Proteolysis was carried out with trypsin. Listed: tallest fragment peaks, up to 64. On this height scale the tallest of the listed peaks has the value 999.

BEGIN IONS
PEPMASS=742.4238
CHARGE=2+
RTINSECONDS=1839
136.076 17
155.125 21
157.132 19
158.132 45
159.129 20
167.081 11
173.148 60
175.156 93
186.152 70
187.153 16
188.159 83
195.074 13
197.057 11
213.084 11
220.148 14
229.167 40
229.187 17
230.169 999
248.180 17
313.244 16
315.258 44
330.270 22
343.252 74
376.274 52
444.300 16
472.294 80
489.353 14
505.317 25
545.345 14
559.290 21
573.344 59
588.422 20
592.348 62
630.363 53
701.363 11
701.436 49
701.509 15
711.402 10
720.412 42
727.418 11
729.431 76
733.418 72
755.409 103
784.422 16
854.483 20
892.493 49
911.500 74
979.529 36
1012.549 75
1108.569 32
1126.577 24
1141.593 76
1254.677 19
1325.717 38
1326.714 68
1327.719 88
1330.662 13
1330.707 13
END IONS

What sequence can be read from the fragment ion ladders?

Precursor at m/z 742.4238 and 2+, hence neutral mass 1482.833 Da.

From a start of water plus a proton (19.018), the y ions read from the C-terminal end:
y1 376.274: +357.256 = K(+229.16)
y2 505.317: +129.043 = E
y3 592.348: +87.031 = S
y4 755.409: +163.061 = Y
y5 854.483: +99.074 = V
y6 911.500: +57.017 = G
y7 1012.549: +101.049 = T
y8 1141.593: +129.044 = E
Mass difference, last y ion to MH+: 342.25 = L/I with the terminal +229.16

b series, reading in from the N-terminus, initial value a proton (1.007):
b1 343.252: +342.245 = L/I with the terminal +229.16
b2 472.294: +129.042 = E
b3 573.344: +101.050 = T
b4 630.363: +57.019 = G
b5 729.431: +99.068 = V
b6 892.493: +163.062 = Y
b7 979.529: +87.036 = S
b8 1108.569: +129.040 = E
What is left from the last b ion to MH+ less water: 357.26 = K(+229.16)

Answer: the peptide is [TMT6plex]-IETGVYSEK[TMT6plex], with calculated mass 1482.834 Da. Note that the steps do not separate L from I.

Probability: 0.99
Ions assigned: 136.076 is immonium Y, 230.169 is tag ion, 315.258 is a1, 343.252 is b1, 376.274 is y1, 444.300 is a2, 472.294 is b2, 505.317 is y2, 545.345 is a3, 573.344 is b3, 592.348 is y3, 630.363 is b4, 701.436 is a5, 729.431 is b5, 733.418 is precursor-H2O++, 755.409 is y4, 854.483 is y5, 892.493 is b6, 911.500 is y6, 979.529 is b7, 1012.549 is y7, 1108.569 is b8, 1141.593 is y8